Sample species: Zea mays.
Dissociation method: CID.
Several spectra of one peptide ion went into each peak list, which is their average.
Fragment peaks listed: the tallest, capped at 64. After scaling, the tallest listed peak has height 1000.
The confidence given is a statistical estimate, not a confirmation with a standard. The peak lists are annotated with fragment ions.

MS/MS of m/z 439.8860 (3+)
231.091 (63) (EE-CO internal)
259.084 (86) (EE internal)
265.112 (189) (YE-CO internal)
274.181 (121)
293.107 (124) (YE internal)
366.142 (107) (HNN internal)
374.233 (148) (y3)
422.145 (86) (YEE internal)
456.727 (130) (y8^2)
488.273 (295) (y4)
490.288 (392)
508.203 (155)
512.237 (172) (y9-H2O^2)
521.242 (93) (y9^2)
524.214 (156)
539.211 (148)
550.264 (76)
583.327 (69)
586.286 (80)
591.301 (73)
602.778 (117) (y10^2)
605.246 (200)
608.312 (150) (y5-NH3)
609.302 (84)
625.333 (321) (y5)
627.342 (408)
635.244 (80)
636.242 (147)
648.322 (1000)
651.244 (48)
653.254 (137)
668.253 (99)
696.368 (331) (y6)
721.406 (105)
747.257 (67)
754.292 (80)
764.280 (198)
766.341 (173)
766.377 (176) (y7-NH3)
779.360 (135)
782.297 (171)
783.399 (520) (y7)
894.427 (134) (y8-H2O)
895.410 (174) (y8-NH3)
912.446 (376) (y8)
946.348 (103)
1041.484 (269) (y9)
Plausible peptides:
1. IYEESAHNNLK (prob. 99%)
Modified residues: none; Molecular formula: C57H88N16O20; Explained intensity: 47%